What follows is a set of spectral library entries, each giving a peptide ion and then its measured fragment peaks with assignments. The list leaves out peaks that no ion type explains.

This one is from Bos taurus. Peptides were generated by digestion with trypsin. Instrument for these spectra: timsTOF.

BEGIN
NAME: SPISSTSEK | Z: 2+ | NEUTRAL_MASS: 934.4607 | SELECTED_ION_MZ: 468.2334
424.721/0.04 y8^2
464.234/0.07 y4
551.263/0.21 y5
620.289/0.02 y6-H2O
638.296/0.72 y6
733.371/0.02 y7-H2O
751.380/1.00 y7
771.338/0.03 b8-H2O
848.429/0.06 y8
END
Chance of being right: 99%

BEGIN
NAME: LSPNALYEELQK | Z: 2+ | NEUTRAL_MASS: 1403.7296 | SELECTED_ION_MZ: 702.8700
212.103/0.02 int. PN
298.176/0.02 b3
465.238/0.02 b5-H2O
483.253/0.03 b5
517.289/0.04 y4
535.238/0.03 int. LYEE
554.282/0.02 y9^2
594.293/0.06 y10-NH3^2
628.325/0.05 y5-H2O
637.811/0.02 y11-NH3^2
646.329/0.17 y5
694.362/0.02 prec-NH3^2
809.397/0.28 y6
922.486/0.24 y7
993.525/0.18 y8
1107.571/0.08 y9
1204.614/1.00 y10
END
Chance of being right: 99%

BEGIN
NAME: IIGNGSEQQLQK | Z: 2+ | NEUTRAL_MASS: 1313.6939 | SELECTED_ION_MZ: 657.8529
275.171/0.05 y2
402.161/0.05 int. GSEQ
455.257/0.06 b5
459.235/0.03 y8^2
516.310/0.06 y4
535.761/0.04 y10-H2O^2
601.308/0.05 y11^2
644.369/0.08 y5
860.444/0.13 y7
917.464/0.16 y8
927.448/0.11 b9
1031.510/0.07 y9
1071.507/0.12 y10-NH3
1088.528/1.00 y10
1201.607/0.10 y11
END
Chance of being right: 99%